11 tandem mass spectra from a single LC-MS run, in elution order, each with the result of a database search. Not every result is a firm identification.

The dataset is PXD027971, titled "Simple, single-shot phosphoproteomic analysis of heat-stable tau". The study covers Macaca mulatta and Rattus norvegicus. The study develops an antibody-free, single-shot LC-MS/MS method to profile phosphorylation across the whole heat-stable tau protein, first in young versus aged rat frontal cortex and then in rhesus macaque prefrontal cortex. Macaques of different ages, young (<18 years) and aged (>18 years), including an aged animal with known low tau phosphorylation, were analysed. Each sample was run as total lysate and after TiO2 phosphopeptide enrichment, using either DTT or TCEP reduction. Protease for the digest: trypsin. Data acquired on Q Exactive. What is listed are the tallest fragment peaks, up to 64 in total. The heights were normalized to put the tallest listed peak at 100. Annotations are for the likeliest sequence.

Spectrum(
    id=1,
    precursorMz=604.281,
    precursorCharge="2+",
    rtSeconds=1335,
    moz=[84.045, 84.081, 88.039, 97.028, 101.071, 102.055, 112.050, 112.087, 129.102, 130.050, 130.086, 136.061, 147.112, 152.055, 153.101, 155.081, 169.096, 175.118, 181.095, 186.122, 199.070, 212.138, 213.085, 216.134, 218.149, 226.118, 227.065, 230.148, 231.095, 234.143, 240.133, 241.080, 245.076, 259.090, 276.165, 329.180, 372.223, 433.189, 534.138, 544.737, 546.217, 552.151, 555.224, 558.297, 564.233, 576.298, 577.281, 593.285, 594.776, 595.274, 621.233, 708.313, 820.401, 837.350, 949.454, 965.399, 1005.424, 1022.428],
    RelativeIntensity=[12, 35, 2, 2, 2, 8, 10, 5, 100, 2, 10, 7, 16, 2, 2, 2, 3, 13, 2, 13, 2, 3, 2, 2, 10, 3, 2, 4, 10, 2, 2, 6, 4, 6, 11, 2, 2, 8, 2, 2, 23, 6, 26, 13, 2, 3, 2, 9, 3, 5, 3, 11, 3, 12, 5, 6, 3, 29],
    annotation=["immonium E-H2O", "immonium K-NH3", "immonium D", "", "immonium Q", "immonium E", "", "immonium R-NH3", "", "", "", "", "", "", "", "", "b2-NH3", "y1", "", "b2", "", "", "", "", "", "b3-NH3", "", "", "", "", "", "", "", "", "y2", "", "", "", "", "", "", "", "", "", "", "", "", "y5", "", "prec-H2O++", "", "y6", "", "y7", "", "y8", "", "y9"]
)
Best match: GKGQEDTSETR 99%
Bonds covered: 7 of 10
Source protein: Microtubule-associated protein (Map4, A0A8I5ZRQ1)
Observed mass: 1206.547 Da

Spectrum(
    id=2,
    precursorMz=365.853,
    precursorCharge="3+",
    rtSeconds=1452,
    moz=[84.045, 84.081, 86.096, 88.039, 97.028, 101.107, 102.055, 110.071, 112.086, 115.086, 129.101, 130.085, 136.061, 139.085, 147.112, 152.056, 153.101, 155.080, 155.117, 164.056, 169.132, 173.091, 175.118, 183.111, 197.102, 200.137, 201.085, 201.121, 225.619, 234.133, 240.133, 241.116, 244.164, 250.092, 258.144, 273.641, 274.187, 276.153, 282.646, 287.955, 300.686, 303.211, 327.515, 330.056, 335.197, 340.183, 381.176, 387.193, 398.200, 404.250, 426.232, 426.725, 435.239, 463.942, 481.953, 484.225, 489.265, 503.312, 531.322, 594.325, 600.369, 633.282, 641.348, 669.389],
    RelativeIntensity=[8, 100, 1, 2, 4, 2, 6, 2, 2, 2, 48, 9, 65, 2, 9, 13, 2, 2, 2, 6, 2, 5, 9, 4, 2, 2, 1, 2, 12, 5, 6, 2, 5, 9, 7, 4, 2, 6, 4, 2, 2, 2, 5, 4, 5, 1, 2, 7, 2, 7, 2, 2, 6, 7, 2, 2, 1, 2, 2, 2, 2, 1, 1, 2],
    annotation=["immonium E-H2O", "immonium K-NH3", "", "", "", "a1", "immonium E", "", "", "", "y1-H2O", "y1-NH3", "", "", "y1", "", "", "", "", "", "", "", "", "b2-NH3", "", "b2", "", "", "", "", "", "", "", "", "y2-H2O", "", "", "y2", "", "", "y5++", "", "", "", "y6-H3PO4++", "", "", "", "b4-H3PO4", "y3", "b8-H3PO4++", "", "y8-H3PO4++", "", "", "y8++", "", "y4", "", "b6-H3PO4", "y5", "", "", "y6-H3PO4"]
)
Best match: KAES[Phospho]PVKEK 99%
Bonds covered: 7 of 8
Source protein: Neurofilament medium polypeptide (Nefm, P12839)
Observed mass: 1094.537 Da

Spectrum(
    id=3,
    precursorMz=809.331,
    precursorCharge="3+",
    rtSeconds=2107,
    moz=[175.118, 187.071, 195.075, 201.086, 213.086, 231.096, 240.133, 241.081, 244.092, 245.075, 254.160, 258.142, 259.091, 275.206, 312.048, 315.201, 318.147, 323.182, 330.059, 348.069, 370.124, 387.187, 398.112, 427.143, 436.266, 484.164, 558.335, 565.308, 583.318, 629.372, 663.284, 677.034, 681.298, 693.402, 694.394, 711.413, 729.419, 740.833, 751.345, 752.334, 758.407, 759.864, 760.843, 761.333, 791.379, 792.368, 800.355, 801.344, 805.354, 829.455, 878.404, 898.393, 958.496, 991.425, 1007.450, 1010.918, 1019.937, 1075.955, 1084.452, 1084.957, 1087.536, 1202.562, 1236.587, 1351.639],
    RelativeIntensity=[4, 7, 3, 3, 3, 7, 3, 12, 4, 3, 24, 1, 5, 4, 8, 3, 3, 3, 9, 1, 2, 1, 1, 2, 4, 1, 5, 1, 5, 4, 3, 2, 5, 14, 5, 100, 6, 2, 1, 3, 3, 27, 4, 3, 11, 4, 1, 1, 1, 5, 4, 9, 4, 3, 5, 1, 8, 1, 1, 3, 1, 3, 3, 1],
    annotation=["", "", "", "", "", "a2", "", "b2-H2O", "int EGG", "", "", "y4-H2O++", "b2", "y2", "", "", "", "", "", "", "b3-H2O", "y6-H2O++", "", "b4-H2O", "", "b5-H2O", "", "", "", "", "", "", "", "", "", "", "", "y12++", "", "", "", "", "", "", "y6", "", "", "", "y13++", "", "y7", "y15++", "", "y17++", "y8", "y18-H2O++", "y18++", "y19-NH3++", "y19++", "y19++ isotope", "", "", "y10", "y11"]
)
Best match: EEEGGEGEEEDTKESEEEEKK 99%
Bonds covered: 12 of 20
Source protein: Neurofilament light polypeptide (Nefl, P19527)
Observed mass: 2424.971 Da

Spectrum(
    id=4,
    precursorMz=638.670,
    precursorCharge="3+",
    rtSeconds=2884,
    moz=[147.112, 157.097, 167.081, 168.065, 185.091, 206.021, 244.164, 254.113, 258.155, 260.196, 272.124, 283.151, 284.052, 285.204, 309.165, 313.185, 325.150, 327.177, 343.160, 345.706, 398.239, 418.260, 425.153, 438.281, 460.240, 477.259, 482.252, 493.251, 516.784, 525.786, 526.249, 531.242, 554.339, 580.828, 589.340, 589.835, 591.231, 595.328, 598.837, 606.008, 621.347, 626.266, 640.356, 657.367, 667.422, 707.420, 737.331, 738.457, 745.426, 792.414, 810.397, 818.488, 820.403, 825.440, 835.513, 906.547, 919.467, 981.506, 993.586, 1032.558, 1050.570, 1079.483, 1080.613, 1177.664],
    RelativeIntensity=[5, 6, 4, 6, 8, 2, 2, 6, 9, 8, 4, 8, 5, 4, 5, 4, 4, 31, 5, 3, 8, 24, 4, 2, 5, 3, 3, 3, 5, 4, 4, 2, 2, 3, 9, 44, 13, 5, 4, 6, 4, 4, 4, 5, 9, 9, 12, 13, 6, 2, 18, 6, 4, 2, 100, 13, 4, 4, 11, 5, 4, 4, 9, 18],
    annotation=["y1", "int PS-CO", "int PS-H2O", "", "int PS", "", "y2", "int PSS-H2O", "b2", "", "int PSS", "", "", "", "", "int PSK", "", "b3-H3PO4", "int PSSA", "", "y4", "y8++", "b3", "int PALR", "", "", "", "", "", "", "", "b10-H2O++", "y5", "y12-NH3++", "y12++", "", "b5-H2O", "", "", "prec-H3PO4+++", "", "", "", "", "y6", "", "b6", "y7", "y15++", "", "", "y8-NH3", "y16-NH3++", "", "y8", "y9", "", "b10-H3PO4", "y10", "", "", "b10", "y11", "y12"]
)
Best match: RTS[Phospho]PSKPSSAPALRPGPK 98%
Bonds covered: 13 of 17
Source protein: Microtubule-associated protein 4 (Map4, Q5M7W5)
Observed mass: 1912.988 Da

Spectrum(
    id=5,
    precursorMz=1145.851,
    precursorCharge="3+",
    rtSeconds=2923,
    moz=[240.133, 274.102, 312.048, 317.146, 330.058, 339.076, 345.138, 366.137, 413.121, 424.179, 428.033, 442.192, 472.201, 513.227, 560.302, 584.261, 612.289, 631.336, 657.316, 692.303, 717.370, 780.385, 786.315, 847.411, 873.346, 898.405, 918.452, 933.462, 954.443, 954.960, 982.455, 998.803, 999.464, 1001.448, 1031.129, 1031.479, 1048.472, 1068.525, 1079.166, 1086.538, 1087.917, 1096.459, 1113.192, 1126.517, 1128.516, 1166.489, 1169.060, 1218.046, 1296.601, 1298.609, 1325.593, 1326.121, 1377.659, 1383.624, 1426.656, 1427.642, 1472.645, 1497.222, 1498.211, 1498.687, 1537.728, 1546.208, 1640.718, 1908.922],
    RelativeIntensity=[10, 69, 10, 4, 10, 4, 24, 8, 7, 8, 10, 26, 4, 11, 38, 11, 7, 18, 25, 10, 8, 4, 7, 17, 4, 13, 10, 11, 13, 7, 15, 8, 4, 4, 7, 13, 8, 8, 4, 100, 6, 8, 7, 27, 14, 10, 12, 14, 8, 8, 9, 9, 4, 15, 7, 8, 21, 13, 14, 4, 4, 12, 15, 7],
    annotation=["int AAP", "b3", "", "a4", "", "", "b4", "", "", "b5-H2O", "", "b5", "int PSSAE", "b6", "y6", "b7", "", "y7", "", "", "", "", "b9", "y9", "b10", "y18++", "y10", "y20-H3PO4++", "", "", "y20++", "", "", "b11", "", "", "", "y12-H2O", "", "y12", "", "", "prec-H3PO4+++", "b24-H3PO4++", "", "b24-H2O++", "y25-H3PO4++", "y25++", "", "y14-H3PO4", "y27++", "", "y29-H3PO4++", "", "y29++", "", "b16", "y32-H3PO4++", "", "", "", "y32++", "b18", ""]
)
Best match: SDAAPAASDSKPSSAEPAPSSKET[Phospho]PAASEAPSSAAK 70%; else SDAAPAASDSKPSSAEPAPSS[Phospho]KETPAASEAPSSAAK 10%; else SDAAPAASDSKPSSAEPAPS[Phospho]SKETPAASEAPSSAAK 5%
The fragments leave the site open.
Source protein: Brain abundant, membrane attached signal protein 1 (Basp1, A0ABK0LPS0)
Observed mass: 3434.531 Da

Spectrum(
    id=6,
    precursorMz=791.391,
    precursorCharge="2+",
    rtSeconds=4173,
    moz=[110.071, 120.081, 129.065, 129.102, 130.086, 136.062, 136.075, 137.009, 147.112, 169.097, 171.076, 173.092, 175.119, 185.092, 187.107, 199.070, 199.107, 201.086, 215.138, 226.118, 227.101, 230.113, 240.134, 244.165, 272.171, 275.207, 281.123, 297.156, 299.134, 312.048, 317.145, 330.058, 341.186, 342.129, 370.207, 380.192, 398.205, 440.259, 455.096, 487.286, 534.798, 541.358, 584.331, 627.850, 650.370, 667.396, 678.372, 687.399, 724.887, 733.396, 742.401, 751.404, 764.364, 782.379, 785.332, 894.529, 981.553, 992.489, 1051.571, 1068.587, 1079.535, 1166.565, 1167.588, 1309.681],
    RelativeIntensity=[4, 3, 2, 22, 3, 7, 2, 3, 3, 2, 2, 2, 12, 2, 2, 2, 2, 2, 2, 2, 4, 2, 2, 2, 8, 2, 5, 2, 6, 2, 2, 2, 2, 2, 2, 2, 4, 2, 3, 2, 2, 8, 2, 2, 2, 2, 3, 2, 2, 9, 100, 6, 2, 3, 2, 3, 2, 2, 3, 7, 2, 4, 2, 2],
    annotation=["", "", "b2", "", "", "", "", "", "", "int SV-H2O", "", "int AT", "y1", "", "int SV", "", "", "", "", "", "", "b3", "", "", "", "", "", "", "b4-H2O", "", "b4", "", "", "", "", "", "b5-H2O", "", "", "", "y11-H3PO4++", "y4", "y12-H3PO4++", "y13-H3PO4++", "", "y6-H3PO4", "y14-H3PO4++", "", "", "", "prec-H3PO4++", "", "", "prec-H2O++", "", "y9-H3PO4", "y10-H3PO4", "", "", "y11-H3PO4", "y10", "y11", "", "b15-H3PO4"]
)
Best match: GATSVSSGGLGS[Phospho]PLRR 99%
Bonds covered: 7 of 15
Source protein: MAP7 domain-containing protein 2 (Map7d2, D4A4L4)
Observed mass: 1580.767 Da

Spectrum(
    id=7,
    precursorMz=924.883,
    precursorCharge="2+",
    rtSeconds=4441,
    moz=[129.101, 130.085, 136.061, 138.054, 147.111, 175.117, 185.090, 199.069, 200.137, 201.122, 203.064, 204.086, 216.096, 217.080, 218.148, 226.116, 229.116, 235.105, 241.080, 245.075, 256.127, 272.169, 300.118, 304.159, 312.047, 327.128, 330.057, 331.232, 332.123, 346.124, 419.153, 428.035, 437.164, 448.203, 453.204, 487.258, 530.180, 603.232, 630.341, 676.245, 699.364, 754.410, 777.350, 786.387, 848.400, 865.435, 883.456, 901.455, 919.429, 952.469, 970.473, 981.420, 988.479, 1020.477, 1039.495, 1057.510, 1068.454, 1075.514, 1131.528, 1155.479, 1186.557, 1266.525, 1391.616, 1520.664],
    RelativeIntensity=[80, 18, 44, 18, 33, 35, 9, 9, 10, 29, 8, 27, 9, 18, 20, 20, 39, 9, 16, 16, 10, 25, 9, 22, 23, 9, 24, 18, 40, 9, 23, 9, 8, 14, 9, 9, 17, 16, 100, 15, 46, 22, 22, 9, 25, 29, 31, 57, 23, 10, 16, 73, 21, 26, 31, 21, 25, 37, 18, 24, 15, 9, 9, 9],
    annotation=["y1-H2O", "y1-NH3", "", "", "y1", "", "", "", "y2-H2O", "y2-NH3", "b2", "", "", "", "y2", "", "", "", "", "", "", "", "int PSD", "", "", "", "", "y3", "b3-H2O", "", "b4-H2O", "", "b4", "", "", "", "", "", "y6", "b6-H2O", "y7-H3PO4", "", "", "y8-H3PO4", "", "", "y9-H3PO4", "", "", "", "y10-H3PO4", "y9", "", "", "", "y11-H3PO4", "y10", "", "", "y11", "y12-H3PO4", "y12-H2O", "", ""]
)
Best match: DSFSQESSPSS[Phospho]PSDLAK 85%; else DSFSQESSPS[Phospho]SPSDLAK 5%; else DSFSQESS[Phospho]PSSPSDLAK 5%
The fragments leave the site open.
Bonds covered: 9 of 16
Observed mass: 1847.751 Da

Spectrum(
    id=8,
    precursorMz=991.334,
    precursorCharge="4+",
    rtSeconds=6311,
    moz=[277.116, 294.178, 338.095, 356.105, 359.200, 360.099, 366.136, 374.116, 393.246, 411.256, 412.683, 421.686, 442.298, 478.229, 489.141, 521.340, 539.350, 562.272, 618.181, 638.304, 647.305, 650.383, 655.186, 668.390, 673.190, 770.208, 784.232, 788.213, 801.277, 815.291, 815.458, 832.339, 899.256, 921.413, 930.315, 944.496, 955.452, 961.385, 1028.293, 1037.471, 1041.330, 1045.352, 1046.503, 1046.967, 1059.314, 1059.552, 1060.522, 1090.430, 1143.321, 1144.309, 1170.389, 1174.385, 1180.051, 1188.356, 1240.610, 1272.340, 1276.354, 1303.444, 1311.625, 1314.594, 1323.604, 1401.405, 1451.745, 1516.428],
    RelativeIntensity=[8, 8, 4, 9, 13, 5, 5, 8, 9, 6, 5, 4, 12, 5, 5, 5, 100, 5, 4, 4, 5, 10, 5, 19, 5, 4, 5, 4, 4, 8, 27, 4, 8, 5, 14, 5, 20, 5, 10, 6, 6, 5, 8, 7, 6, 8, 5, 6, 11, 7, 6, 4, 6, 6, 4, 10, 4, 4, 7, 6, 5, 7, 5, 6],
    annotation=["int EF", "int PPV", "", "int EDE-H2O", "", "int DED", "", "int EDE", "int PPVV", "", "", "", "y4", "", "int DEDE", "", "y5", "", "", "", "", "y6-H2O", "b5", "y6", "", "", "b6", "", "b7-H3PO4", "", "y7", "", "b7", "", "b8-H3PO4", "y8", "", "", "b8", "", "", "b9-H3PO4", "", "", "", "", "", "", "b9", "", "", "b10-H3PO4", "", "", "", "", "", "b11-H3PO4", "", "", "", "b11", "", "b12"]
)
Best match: KEDS[Phospho]DEDEDEEDEDDS[Phospho]DEDEDEEDEFEPPVVK 90%
Bonds covered: 12 of 31
Source protein: Nucleolin (Ncl, P13383)
Observed mass: 3961.307 Da

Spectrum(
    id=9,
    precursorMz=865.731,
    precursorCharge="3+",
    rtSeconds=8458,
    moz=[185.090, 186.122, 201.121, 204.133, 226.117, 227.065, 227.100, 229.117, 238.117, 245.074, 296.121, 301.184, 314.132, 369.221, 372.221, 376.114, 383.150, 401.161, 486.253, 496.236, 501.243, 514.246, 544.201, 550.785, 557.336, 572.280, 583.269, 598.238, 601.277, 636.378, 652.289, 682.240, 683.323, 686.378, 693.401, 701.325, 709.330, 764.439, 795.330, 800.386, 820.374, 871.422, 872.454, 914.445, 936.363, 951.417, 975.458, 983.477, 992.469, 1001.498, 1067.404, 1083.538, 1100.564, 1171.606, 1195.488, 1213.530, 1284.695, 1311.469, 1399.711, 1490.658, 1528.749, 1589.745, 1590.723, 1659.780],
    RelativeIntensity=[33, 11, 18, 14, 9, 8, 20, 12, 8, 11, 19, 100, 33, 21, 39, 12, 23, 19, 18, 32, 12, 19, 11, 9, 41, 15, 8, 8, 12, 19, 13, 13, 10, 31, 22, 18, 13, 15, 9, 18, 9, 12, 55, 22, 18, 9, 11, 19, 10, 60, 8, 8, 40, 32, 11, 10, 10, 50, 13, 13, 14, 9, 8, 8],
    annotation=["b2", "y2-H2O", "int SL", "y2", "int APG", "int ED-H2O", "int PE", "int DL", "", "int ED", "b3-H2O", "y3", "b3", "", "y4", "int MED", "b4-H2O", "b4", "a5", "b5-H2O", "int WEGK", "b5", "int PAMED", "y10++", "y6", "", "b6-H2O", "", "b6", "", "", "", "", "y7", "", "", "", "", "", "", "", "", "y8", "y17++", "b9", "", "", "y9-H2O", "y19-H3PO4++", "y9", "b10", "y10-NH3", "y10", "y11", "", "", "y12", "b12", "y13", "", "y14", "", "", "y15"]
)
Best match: SPESLSS[Phospho]PAMEDLAVEWEGKAPGK 98%
Bonds covered: 19 of 23
Observed mass: 2594.171 Da

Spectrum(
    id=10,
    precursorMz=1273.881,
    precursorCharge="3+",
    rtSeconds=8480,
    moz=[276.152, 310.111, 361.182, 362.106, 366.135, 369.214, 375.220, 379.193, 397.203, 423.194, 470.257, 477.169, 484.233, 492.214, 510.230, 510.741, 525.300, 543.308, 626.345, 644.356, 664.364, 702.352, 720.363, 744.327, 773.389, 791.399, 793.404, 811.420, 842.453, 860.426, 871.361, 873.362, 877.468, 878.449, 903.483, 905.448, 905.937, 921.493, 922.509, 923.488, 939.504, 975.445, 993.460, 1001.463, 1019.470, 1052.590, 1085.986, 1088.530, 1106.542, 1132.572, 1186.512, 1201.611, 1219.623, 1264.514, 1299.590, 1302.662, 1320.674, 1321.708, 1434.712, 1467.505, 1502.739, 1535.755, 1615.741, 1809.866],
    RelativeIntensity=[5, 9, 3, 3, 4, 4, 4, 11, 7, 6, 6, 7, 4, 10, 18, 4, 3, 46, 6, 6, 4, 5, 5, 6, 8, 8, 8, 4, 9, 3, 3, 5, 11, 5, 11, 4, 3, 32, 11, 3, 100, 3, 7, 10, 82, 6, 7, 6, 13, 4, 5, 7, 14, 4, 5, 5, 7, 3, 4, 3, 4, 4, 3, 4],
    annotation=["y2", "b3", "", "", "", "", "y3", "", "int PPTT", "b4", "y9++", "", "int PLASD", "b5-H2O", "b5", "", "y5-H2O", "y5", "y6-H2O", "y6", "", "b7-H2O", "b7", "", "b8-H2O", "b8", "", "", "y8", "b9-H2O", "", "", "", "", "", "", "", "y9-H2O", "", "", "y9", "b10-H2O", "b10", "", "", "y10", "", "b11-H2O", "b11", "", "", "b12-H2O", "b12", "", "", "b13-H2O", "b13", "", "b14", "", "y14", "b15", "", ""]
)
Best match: GHDLSPLASDILTNTS[Phospho]GS[Phospho]M[Oxidation]DEGDDYLPPTTPAVEK 55%; else GHDLSPLASDILTNTSGS[Phospho]M[Oxidation]DEGDDY[Phospho]LPPTTPAVEK 20%; else GHDLSPLASDILTNTS[Phospho]GSM[Oxidation]DEGDDY[Phospho]LPPTTPAVEK 15%
The fragments leave the site open.
Source protein: Microtubule-associated protein 2 (Map2, P15146)
Observed mass: 3818.621 Da

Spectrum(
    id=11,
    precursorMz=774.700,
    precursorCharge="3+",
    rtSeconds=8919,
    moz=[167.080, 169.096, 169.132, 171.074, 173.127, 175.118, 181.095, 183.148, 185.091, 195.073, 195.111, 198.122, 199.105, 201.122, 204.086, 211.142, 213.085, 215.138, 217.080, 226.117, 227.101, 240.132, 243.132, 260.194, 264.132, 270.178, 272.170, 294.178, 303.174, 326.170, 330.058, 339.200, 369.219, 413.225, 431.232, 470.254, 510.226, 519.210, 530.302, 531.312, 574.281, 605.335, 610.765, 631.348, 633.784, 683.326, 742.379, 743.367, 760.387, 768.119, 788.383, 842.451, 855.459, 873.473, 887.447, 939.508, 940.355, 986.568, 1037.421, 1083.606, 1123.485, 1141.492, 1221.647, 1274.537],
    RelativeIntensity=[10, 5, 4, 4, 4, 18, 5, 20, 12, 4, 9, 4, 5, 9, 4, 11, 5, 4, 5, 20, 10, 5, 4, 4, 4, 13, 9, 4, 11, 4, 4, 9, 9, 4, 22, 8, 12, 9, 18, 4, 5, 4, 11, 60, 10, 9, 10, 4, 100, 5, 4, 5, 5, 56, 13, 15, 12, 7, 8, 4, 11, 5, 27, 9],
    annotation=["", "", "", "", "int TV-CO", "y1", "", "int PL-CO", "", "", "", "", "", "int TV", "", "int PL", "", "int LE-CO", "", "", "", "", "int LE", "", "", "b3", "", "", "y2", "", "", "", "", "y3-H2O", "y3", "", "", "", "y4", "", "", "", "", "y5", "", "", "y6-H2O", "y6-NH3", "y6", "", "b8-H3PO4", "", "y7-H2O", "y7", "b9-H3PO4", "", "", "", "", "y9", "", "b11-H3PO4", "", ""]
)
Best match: VGIFSSQS[Phospho]VSS[Phospho]PLLETVQQR 30%; else VGIFSSQSVS[Phospho]S[Phospho]PLLETVQQR 25%; else VGIFSS[Phospho]QSVSS[Phospho]PLLETVQQR 10%; else VGIFSSQS[Phospho]VS[Phospho]SPLLETVQQR 10%
The fragments leave the site open.
Observed mass: 2321.078 Da